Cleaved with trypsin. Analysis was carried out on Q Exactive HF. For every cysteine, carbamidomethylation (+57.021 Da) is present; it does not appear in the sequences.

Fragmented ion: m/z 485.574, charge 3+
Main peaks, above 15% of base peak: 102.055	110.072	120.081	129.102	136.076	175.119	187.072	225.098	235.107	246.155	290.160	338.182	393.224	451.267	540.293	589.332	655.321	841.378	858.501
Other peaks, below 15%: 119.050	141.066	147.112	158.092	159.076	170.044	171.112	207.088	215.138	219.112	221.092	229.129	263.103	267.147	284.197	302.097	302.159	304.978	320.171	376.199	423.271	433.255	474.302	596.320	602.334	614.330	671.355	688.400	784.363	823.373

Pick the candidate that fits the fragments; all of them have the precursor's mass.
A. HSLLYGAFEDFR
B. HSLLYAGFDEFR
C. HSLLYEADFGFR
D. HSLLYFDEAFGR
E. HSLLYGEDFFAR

Candidate E.

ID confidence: confident
Interpreted peaks: y1 at 175.12, y2 at 246.16, y3 at 393.22, y4 at 540.29, y5 at 655.32, y6 at 784.36, y7 at 841.38, b2 at 225.10, b3 at 338.18, b4 at 451.27, b5 at 614.33, b6 at 671.36, y1-NH3 at 158.09, y2-NH3 at 229.13, y3-NH3 at 376.20, y7-H2O at 823.37, b2-H2O at 207.09, b3-H2O at 320.17, b4-H2O at 433.26, b5-H2O at 596.32, a4 at 423.27, internal-GE-CO at 159.08, internal-GE at 187.07, internal-FA at 219.11, internal-YG at 221.09, internal-DF-CO at 235.11, internal-DF at 263.10, internal-GED at 302.10, imm. E at 102.06, imm. H at 110.07, imm. F at 120.08, imm. Y at 136.08